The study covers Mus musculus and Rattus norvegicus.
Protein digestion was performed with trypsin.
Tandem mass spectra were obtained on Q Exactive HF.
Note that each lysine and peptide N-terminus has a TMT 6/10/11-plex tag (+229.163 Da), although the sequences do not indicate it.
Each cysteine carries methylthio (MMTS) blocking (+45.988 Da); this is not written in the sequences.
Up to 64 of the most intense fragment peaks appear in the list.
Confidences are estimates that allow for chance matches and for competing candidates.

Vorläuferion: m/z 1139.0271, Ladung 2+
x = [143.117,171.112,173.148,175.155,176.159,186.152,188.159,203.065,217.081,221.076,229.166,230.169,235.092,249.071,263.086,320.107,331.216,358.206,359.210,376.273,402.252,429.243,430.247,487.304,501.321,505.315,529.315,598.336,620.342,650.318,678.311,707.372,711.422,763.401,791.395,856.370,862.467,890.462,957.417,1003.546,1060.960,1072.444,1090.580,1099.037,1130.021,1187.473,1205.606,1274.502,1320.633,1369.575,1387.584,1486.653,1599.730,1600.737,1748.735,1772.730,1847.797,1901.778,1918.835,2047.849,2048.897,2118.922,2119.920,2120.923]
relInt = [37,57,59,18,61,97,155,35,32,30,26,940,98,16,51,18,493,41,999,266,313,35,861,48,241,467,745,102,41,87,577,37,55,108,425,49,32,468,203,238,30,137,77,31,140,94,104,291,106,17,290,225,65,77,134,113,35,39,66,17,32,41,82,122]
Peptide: EAVCIVLSDDTCSDEK - 99%
Formula: C87[13C]8H159N19[15N]2O34S4
Calculated mass: 2276.0450 Da
Mass error: -2.4 ppm
Explained intensity: 91%
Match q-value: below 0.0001
Neutral mass: 2276.040 Da
Order taken from the database: none
Peak assignments:
ion	m/z
int. AV-CO	143.117
int. AV	171.112
int. SD	203.065
int. DT	217.081
int. VC-CO	221.076
tag ion	230.169
int. CI-CO	235.092
int. VC	249.071
int. CI	263.086
int. AVC	320.107
a1	331.216
b1	359.210
y1	376.273
a2	402.252
b2	430.247
y2-H2O	487.304
a3	501.321
y2	505.315
b3	529.315
y3	620.342
a4	650.318
b4	678.311
y4	707.372
a5	763.401
b5	791.395
y5	856.370
a6	862.467
b6	890.462
y6	957.417
b7	1003.546
y7	1072.444
b8	1090.580
parent-H2O(2+)	1130.021
y8	1187.473
b9	1205.606
y9	1274.502
b10	1320.633
y10-H2O	1369.575
y10	1387.584
y11	1486.653
y12	1599.730
y12 isotope	1600.737
y13	1748.735
b14	1772.730
y14	1847.797
b15	1901.778
y15	1918.835